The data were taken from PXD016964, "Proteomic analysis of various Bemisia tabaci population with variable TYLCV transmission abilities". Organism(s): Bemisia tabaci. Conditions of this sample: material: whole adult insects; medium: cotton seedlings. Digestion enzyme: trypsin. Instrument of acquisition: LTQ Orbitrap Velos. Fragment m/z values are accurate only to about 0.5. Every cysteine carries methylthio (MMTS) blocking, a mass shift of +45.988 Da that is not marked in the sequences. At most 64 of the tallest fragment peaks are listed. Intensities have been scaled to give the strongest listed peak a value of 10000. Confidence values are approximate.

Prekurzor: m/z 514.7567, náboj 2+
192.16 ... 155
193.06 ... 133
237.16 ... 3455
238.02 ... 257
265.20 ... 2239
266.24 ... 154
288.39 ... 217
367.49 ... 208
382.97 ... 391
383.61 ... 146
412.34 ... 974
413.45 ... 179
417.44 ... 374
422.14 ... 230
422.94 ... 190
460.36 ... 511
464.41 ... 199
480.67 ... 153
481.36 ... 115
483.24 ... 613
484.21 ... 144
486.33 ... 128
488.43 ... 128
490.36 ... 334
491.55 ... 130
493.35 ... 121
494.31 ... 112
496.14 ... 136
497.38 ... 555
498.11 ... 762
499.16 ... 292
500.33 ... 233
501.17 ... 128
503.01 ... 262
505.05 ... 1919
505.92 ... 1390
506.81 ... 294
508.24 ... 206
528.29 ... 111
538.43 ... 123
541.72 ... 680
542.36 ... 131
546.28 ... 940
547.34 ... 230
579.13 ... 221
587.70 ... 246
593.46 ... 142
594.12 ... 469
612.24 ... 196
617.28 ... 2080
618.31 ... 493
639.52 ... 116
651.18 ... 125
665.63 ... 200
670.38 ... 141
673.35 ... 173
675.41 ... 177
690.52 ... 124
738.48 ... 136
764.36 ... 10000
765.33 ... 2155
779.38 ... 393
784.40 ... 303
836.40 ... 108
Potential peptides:
1. TYFAEELR - 0.99
Formula: C47H69N11O15
Calculated monoisotopic mass: 1027.4975 Da
Error: +1.3 ppm
Share of listed intensity explained: 64%
Bonds covered: 5 of 7
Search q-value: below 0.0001
From protein: MICOS complex subunit MIC60 (BEMITA_LOCUS7038, A0A9P0ABB7)
Location: 335-342
Protein's organism: Bemisia tabaci
Measured neutral mass: 1027.499 Da
Residues the ladder does not order: T1-Y2, L7-R8
Peak labels: 237.16 -> a2, 265.20 -> b2, 288.39 -> y2, 412.34 -> b3, 413.45 -> b3 isotope, 417.44 -> y3, 483.24 -> b4, 484.21 -> b4 isotope, 546.28 -> y4, 547.34 -> y4 isotope, 594.12 -> b5-H2O, 617.28 -> y5, 618.31 -> y5 isotope, 764.36 -> y6, 765.33 -> y6 isotope